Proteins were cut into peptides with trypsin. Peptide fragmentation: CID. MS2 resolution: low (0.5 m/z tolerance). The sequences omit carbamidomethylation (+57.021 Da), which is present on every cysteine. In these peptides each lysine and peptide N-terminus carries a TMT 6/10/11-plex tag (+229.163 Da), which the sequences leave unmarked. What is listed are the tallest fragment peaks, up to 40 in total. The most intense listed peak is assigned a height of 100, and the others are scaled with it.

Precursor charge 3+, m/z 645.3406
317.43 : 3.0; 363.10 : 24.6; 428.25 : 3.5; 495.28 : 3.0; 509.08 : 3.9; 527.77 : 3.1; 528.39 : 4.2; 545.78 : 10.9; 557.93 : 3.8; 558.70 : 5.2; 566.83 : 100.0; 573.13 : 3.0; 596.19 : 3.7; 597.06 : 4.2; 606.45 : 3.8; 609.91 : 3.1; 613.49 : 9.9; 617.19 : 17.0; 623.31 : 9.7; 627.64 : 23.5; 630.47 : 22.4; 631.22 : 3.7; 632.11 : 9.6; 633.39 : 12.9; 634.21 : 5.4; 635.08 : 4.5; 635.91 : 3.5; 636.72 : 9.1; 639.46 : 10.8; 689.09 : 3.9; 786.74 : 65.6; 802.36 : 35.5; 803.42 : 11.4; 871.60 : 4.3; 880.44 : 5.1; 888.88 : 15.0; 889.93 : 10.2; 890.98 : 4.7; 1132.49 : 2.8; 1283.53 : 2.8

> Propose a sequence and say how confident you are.
  QHRPTPADLGPGDTSR	near certain, 99%

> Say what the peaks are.
363.10 [y3+], 495.28 [b2+], 566.83 [b8++], 623.31 [b9++ or a3+], 632.11 [y6+], 633.39 [b3-H2O+ or y13-H2O++], 639.46 [parent-H2O+++], 689.09 [y7+], 786.74 [b13++], 802.36 [y8+], 803.42 [y8+ isotope], 871.60 [b15-H2O++], 880.44 [b15++], 1132.49 [b8+], 1283.53 [y13+]

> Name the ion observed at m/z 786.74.
The signal at m/z 786.74 corresponds to b13++, namely the first 13 residues (QHRPTPADLGPGD), charge 2+.

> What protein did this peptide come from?
Centrosomal protein of 170 kDa protein B (Cep170b, Q80U49, Mus musculus), residues 1004 to 1019.

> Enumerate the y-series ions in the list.
y3, y6, y7, y8 and y13.

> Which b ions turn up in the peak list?
b2, b8, b13 and b15.